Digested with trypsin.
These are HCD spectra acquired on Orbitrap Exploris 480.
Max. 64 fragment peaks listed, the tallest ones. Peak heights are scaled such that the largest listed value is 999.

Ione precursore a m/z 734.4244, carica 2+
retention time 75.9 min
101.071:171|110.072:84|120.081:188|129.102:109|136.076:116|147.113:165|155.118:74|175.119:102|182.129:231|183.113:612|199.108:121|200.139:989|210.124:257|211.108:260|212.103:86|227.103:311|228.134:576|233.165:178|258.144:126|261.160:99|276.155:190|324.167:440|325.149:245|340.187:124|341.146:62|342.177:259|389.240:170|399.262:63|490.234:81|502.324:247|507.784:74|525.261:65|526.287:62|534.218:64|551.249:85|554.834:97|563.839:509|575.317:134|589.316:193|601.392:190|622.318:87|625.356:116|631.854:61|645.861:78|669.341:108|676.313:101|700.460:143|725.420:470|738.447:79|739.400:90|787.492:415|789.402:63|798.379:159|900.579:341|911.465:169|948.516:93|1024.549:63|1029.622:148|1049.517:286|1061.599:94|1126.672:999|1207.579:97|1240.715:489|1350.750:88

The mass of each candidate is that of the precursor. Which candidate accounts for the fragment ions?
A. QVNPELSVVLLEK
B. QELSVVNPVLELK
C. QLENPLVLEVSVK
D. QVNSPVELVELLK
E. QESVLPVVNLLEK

Option A: QVNPELSVVLLEK. The b and y ions that match come to 14 for A, 4 for B, 1 for C, 8 for D and 4 for E.

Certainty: confident, 99%
What each peak is: 1126.672 [y(10)], 200.139 [a(2)], 228.134 [b(2)], 563.839 [y(10)++], 1240.715 [y(11)], 725.420 [parent-H2O++], 324.167 [b(3)-H2O], 787.492 [y(7)], 900.579 [y(8)], 227.103 [int(PE)], 211.108 [b(2)-NH3], 342.177 [b(3)], 210.124 [b(2)-H2O], 502.324 [y(4)], 325.149 [b(3)-NH3], 276.155 [y(2)], 601.392 [y(5)], 101.071 [a(1)], 389.240 [y(3)], 147.113 [y(1)], 1029.622 [y(9)], 700.460 [y(6)], 258.144 [y(2)-H2O], 340.187 [int(PEL)], 199.108 [int(PE-CO)], 625.356 [int(PELSVV)], 129.102 [y(1)-H2O], 554.834 [y(10)-H2O++], 1061.599 [b(10)-H2O], 948.516 [b(9)-H2O], 212.103 [int(NP)], 551.249 [b(5)-NH3], 399.262 [int(LSVV)], 341.146 [int(NPE)], 526.287 [int(PELSV)]